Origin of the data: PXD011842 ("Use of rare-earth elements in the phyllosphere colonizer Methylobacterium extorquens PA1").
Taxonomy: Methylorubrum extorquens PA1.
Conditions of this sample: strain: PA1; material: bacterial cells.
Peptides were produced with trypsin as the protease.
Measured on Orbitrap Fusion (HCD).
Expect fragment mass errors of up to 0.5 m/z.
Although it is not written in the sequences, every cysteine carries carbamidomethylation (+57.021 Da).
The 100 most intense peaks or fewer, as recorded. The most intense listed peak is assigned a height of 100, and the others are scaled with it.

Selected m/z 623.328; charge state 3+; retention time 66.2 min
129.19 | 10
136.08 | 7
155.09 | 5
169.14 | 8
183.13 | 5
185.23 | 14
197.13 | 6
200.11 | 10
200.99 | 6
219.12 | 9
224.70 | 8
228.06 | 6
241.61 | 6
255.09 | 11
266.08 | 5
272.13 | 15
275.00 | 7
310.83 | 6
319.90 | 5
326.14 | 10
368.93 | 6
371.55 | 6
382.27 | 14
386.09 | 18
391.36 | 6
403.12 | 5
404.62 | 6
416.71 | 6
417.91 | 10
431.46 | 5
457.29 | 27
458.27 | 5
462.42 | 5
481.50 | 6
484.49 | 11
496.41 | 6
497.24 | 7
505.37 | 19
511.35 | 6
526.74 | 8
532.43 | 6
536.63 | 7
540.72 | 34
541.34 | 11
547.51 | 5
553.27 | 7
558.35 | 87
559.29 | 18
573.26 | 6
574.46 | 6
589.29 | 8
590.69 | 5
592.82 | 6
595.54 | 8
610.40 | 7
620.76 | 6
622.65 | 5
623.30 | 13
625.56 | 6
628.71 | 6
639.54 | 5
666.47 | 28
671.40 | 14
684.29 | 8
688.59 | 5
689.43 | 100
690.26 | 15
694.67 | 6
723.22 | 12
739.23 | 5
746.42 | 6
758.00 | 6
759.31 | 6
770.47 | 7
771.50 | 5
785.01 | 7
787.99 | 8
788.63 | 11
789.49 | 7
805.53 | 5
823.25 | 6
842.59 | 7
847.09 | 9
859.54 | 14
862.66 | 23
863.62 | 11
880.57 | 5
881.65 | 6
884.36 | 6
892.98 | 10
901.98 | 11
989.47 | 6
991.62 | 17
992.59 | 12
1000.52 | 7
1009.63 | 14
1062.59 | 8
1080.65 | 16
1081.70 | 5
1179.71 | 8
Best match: EGLDRLPVEAVMTANPR
Confidence in the match: very high, 99%
Also possible: none
Monoisotopic mass: 1866.9622 Da
Precursor neutral mass: 1866.962 Da
Fragment assignments: 689.43 (y6); 558.35 (y5); 540.72 (b10^2+); 666.47 (b6-H2O); 457.29 (y4); 505.37 (b9^2+); 559.29 (y5 isotope); 991.62 (b9-H2O); 1080.65 (b10); 690.26 (y6 isotope); 272.13 (y2); 671.40 (y6-H2O); 1009.63 (b9); 859.54 (y8); 992.59 (b9-H2O isotope); 1062.59 (b10-H2O); 169.14 (b2-H2O); 1179.71 (b11); 785.01 (y14^2+); 770.47 (y7-H2O); 592.82 (y11^2+); 880.57 (b8); 1081.70 (b10 isotope); 458.27 (y4 isotope)